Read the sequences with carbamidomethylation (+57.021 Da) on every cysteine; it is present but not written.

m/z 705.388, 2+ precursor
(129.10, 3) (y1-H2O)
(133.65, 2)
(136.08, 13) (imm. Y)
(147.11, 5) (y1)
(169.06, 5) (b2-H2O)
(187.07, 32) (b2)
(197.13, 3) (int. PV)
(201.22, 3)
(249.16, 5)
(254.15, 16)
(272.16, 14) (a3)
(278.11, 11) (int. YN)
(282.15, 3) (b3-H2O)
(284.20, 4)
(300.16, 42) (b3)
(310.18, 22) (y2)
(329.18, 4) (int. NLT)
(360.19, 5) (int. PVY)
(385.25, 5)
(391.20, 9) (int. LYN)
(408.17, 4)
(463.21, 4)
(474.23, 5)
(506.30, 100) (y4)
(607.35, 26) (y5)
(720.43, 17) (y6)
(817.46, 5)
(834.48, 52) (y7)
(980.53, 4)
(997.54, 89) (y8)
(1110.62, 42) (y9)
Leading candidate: EGILYNLTPVYK (near certain, 99%)
Bond coverage: 9 of 11 | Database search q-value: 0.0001 | Source protein: Laminin subunit alpha-1-like (LOC113501373, A0A7E5WDP4) | Residues: 1056-1067 | Observed mass: 1408.761 Da

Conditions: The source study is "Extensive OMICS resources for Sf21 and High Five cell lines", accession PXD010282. The study's record names Spodoptera frugiperda and Trichoplusia ni. Recorded for this sample: strain: High Five; material: cells; extract: tryptic peptides, high pH reversed-phase prefractionated; method: MaxQuant Andromeda peak list, HCD FTMS. The proteins underwent trypsin digestion. Fragment m/z values are singly charged equivalents where a charge could be assigned, and as recorded otherwise.